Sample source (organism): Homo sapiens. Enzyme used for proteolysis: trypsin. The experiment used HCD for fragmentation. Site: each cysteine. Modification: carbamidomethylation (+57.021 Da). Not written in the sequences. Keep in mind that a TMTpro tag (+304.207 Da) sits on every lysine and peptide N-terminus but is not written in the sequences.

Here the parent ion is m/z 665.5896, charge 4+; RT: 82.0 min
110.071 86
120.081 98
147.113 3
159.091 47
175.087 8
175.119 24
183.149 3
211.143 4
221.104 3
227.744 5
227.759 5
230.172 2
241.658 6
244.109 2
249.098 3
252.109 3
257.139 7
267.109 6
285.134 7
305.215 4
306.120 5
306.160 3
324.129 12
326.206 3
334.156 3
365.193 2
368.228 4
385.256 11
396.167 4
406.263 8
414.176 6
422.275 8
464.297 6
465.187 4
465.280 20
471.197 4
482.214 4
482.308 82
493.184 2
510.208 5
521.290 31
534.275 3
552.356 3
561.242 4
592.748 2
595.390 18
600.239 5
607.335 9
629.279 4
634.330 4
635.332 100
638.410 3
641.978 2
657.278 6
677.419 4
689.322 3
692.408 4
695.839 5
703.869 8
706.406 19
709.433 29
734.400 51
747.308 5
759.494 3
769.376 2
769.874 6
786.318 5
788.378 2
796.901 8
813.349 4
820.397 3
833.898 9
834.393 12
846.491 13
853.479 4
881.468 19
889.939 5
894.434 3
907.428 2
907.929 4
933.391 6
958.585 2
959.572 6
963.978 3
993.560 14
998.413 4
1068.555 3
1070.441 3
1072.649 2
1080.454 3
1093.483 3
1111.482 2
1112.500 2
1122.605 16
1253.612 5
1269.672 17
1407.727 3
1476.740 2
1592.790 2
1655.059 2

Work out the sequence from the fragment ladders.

Precursor m/z 665.5896 at 4+ works out to 2658.329 Da neutral mass.

y series | from C-terminus | start H2O + H+ (19.018):
y1 175.119: +156.101 = R
y3 385.256: +210.137 = a gap that may be L/I + P (this step gives no order)
y4 482.308: +97.052 = P
y5 595.390: +113.082 = L/I
y6 709.433: +114.043 = N
y7 846.491: +137.058 = H
y8 993.560: +147.069 = F
y9 1122.605: +129.045 = E
y10 1269.672: +147.067 = F
y(n) 1592.790: +323.118 = a gap of unknown composition
MH+ exceeds the last y ion by 1066.55, corresponding to a gap of unknown composition

b ladder, starting at 1.007 for a proton, read from the N-terminus:
b1 406.263: +405.256 = T with the terminal +304.21
b2 521.290: +115.027 = D
b3 635.332: +114.042 = N
b4 734.400: +99.068 = V
b5 881.468: +147.068 = F
b(n) 1253.612: +372.144 = a mass that would fit W + W

Given the precursor mass, the b ion at 881.468 and the y ion at 1592.790 break bonds that are 186.09 apart: W
Given the precursor mass, the b ion at 1253.612 and the y ion at 1592.790 break bonds that are 186.06 apart: a gap that may be A + D, or E + G (this step gives no order)
Given the precursor mass, the b ion at 1253.612 and the y ion at 1269.672 break bonds that are 137.06 apart: H

So far the sequence reads TDNVFW[gap 186.06]HFEFHNLP[gap 210.137]R, with masses in place of the unread parts. Each L may be isoleucine.

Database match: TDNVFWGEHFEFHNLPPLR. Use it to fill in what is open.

Gap 186.06 -> GE (186.064)
Gap 210.137 -> PL (210.137)
Its calculated mass is 2658.330 Da, and the precursor gives 2658.329.

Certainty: 99%
Labelled peaks:
- immonium H, 110.071
- immonium F, 120.081
- immonium W, 159.091
- y1, 175.119
- internal-LP-CO, 183.149
- internal-LP, 211.143
- y4^2+, 241.658
- internal-WG, 244.109
- internal-EH-H2O, 249.098
- internal-HN, 252.109
- internal-HF-CO, 257.139
- internal-EH, 267.109
- internal-HF, 285.134
- intact tag, 305.215
- internal-GEH-H2O, 306.120
- internal-FW-CO, 306.160
- internal-GEH, 324.129
- internal-FW, 334.156
- internal-HNL, 365.193
- y3-NH3, 368.228
- y3, 385.256
- internal-EHF-H2O, 396.167
- b1, 406.263
- internal-EHF, 414.176
- y4-H2O, 464.297
- y4-NH3, 465.280
- internal-GEHF, 471.197
- y4, 482.308
- internal-WGEH, 510.208
- b2, 521.290
- internal-HFEF, 561.242
- y5, 595.390
- a3, 607.335
- b3, 635.332
- y6-NH3, 692.408
- b9^2+, 695.839
- y11^2+, 703.869
- a4, 706.406
- y6, 709.433
- b4, 734.400
- b10^2+, 769.376
- y13^2+, 796.901
- b11^2+, 833.898
- b11^2+ isotope, 834.393
- y7, 846.491
- a5, 853.479
- b5, 881.468
- y14^2+, 889.939
- b12^2+, 907.428
- b12^2+ isotope, 907.929
- y8, 993.560
- y9, 1122.605
- b8, 1253.612
- y10, 1269.672
- y13, 1592.790